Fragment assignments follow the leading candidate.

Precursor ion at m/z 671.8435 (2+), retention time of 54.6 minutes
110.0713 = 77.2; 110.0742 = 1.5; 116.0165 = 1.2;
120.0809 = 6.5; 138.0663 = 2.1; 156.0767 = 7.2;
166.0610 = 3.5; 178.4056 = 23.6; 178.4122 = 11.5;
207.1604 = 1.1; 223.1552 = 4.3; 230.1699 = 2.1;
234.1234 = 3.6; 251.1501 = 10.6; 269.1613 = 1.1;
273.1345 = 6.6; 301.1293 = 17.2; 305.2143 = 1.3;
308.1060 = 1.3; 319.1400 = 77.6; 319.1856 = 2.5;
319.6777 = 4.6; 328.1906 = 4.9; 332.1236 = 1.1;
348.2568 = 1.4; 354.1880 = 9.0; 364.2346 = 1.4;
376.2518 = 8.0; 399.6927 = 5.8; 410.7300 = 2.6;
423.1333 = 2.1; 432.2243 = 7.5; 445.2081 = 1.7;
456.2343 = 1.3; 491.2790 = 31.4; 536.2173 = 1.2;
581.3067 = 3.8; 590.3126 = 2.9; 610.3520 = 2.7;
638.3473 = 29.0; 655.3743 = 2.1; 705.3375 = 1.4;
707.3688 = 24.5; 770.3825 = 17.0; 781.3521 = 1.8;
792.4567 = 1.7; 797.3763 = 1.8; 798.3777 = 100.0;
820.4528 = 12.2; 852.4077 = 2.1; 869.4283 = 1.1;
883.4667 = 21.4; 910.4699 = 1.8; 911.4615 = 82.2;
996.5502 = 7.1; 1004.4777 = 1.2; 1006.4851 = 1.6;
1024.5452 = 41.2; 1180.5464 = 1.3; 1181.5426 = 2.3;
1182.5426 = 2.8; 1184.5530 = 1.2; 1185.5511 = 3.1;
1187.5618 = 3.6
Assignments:
110.0713  imm. H
120.0809  imm. F
223.1552  internal-IH-CO
251.1501  internal-IH
301.1293  y2-H2O
305.2143  whole tag
308.1060  internal-FC[Carbamidomethyl]
319.1400  y2
348.2568  a1
364.2346  internal-IIH
376.2518  b1
423.1333  internal-DFC[Carbamidomethyl]
432.2243  y3
491.2790  b2
536.2173  internal-DFC[Carbamidomethyl]I
581.3067  b7 2+
610.3520  a3
638.3473  b3
705.3375  y5
770.3825  a4
798.3777  b4
852.4077  y6
883.4667  a5
911.4615  b5
996.5502  a6
1024.5452  b6
Rank 1: [TMTpro]-ADFC[Carbamidomethyl]IIHY
Match probability: 99%
Other contenders: none in contention
Error: +0.9 ppm | Bond coverage: 7 of 7 | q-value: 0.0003 | Cleavage: one end was not made by the enzyme

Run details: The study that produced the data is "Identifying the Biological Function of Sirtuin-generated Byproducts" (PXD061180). The sample derives from Homo sapiens. The peptides result from digestion with trypsin. Recorded with HCD fragmentation (instrument: Orbitrap Fusion Lumos).